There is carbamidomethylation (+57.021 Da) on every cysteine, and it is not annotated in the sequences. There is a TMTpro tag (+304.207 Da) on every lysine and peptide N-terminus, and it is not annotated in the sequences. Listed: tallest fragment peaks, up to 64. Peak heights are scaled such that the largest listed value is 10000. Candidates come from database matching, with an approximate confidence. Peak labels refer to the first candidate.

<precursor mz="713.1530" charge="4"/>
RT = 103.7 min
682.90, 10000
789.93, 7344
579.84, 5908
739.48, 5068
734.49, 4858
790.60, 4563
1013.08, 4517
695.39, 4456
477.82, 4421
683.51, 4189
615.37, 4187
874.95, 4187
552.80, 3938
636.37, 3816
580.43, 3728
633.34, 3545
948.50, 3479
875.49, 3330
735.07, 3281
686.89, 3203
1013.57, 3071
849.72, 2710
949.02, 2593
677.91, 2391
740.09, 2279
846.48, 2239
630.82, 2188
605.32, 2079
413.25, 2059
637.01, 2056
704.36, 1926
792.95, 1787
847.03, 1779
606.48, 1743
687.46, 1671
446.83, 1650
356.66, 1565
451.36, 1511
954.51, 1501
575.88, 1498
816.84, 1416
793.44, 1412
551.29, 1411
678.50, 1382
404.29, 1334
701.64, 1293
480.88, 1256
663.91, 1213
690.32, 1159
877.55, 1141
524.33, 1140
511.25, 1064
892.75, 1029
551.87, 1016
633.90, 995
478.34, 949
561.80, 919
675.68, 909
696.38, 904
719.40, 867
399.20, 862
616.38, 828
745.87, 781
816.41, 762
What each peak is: [(892.75, "y5"), (682.90, "y9++"), (739.48, "y10++"), (789.93, "y11++"), (846.48, "y12++"), (874.95, "y13++"), (948.50, "y14++"), (1013.08, "y15++"), (745.87, "y17+++"), (816.41, "y19+++"), (404.29, "b1"), (615.37, "b3"), (954.51, "b6"), (686.89, "b10++"), (792.95, "b12++"), (734.49, "b11-H2O++"), (616.38, "b3 isotope")]
Proposed sequence: VPNPLEFGITIVDEEGKVER (prob. 0.99)
PTMs: only the fixed ones; Molecular formula: C116[13C]14H211N27[15N]4O39; Calculated monoisotopic mass: 2848.5832 Da; Explained intensity: 36%; Bonds covered: 11 of 19; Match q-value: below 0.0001; Protein match: Mannose-1-phosphate guanylyltransferase / Phosphomannomutase (KY5_1117c, A0A291Q3S1); Species: Streptomyces formicae; Observed mass: 2848.583 Da; Order not shown by the fragments: P2-N3, P4-L5, D13-E15, G16-R20

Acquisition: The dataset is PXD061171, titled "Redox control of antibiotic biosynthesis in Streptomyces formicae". The sample is from Streptomyces formicae. Sample conditions: material: whole-cell biomass; medium: SFM agar; time: 5 days growth. Proteins were digested with trypsin. Data were collected with CID fragmentation on Orbitrap Eclipse. Fragment m/z values are accurate only to about 0.5.